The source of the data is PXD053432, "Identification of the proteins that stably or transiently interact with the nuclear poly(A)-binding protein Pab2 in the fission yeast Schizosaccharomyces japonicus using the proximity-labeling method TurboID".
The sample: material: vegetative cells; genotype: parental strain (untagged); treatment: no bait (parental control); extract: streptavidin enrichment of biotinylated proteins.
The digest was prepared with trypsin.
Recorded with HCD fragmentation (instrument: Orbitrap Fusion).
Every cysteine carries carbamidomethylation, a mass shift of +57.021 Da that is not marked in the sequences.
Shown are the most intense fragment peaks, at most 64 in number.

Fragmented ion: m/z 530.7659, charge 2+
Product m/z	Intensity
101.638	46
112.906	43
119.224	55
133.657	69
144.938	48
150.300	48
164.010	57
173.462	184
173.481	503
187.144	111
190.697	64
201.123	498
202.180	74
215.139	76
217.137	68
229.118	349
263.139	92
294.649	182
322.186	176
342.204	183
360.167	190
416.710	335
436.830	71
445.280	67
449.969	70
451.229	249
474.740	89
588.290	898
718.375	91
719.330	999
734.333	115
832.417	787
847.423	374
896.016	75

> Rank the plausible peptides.
DILMHEFR
Match probability: 99%
Lower-ranked matches: none close

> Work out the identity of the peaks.
201.123: a2; 229.118: b2; 294.649: y4++; 322.186: y2; 342.204: b3; 360.167: y5++; 416.710: y6++; 451.229: y3; 588.290: y4; 719.330: y5; 832.417: y6

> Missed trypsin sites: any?
None present.

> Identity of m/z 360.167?
The peak at m/z 360.167 is the ion y5++, which here means the last 5 residues (MHEFR), charge 2+.

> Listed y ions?
y2, y3, y4, y5 and y6.

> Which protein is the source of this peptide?
ATP-dependent RNA helicase eIF4A (tif1, B6K7Q6), residues 298 to 305.